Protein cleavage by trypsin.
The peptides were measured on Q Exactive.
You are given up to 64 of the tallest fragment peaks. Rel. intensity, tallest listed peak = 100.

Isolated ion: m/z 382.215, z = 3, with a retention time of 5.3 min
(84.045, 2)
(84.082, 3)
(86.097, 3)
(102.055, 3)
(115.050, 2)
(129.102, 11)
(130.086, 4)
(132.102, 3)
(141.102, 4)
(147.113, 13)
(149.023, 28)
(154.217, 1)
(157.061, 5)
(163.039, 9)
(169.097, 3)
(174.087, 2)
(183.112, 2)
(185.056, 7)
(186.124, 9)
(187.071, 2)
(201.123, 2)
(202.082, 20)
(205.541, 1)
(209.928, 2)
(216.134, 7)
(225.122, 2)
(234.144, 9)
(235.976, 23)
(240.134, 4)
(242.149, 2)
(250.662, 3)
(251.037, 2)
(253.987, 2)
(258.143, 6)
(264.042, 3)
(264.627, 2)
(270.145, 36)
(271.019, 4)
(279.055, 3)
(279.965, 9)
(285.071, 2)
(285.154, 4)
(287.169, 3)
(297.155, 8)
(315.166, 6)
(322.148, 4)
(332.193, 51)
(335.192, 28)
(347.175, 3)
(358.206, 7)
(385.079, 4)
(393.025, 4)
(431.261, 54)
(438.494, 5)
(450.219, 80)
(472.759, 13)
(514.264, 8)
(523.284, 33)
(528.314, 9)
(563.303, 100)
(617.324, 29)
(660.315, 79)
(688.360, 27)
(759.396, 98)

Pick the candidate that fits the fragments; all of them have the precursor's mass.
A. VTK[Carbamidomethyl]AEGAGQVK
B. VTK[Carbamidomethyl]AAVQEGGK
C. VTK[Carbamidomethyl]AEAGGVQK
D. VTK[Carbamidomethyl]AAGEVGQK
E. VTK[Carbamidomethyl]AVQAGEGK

VTK[Carbamidomethyl]AAGEVGQK, option D.

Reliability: high
Ions assigned: 84.045 = E-H2O immonium, 84.082 = K-NH3 immonium, 102.055 = E immonium, 129.102 = y1-H2O+, 130.086 = y1-NH3+, 147.113 = y1+, 183.112 = b2-H2O+, 201.123 = b2+, 216.134 = y4++, 258.143 = y2-NH3+, 285.154 = internal-VGQ, 315.166 = y3-NH3+, 332.193 = y3+, 358.206 = internal-TK[Carbamidomethyl]A, 431.261 = y4+, 472.759 = y9++, 523.284 = y10++, 528.314 = b5+, 617.324 = y6+, 688.360 = y7+, 759.396 = y8+